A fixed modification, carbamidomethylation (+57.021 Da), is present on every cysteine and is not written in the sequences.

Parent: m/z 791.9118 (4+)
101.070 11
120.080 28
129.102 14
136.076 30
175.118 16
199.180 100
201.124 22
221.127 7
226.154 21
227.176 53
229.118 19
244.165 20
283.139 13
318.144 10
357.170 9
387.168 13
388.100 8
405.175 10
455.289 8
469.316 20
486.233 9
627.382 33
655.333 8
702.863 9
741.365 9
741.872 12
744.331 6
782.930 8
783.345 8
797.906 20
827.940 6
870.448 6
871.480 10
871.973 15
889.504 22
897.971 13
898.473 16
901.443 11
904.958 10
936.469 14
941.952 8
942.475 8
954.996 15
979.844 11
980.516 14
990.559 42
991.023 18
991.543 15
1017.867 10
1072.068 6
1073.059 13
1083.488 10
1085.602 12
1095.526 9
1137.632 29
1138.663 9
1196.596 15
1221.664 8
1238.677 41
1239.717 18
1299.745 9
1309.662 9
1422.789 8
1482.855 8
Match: ILLDQGQTHSVETPYGSVTFTVYGTPKPK as its M+1 isotope (80%)
Neutral mass: 3163.618 Da (M+1 peak)
Fragment assignments: 244.165 = y2, 469.316 = y4, 627.382 = y6, 889.504 = y8, 990.559 = y9, 1137.632 = y10, 1238.677 = y11, 979.844 = y27+++, 227.176 = b2, 455.289 = b4, 870.448 = b16++, 129.102 = y1-H2O, 226.154 = y2-H2O, 1221.664 = y11-NH3, 702.863 = b13-H2O++, 904.958 = b17-H2O++, 199.180 = a2, 201.124 = int VT, 229.118 = int LD, 318.144 = int PYG, 405.175 = int PYGS, 101.070 = imm Q, 120.080 = imm F, 136.076 = imm Y

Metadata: The sample under study is from Homo sapiens. Proteolysis: trypsin. Dissociation method: HCD.